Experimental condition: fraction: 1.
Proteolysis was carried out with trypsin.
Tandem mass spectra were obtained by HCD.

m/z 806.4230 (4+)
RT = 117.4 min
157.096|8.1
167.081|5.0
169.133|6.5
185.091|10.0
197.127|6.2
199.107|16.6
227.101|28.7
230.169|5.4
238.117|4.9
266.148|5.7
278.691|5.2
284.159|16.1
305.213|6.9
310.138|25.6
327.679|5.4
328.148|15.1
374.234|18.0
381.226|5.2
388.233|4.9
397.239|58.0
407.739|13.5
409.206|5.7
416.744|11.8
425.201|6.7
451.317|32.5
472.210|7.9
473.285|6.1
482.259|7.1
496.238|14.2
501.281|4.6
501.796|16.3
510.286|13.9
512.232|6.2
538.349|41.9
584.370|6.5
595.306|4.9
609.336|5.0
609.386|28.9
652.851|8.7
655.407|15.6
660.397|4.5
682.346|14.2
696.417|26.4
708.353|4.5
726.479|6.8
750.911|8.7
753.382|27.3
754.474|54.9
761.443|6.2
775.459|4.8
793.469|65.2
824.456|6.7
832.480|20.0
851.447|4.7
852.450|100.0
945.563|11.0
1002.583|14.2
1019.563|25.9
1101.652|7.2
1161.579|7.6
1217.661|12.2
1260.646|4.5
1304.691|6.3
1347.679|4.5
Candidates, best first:
* [+304.2071]-S[+79.9663]PIAVPETVSVGSNPVSPTPEPSASK[+304.2071] (confidence 99%)
Calculated mass: 3221.6718 Da; Precursor error: -2.8 ppm; Bonds covered: 14 of 25
Interpreted peaks: 451.317 (y1) | 538.349 (y2) | 609.386 (y3) | 696.417 (y4) | 793.469 (y5) | 397.239 (y5^2) | 1019.563 (y7) | 510.286 (y7^2) | 1217.661 (y9) | 609.336 (y9^2) | 1304.691 (y10) | 652.851 (y10^2) | 750.911 (y12^2) | 851.447 (y14^2) | 472.210 (b1) | 682.346 (b3) | 753.382 (b4) | 852.450 (b5) | 775.459 (y5-H2O) | 388.233 (y5-H2O^2) | 501.281 (y7-H2O^2) | 584.370 (b3-H3PO4) | 655.407 (b4-H3PO4) | 754.474 (b5-H3PO4) | 1161.579 (b8-H2O) | 1260.646 (b9-H2O) | 1347.679 (b10-H2O) | 824.456 (a5) | 157.096 (internal-VG) | 167.081 (internal-SP-H2O) | 169.133 (internal-VP-CO) | 185.091 (internal-SP) | 197.127 (internal-VP) | 199.107 (internal-PT) | 227.101 (internal-PE) | 266.148 (internal-PVS-H2O) | 284.159 (internal-PVS) | 310.138 (internal-PET-H2O) | 328.148 (internal-PET) | 425.201 (internal-PTPE) | 482.259 (internal-PVSPT) | 305.213 (whole tag)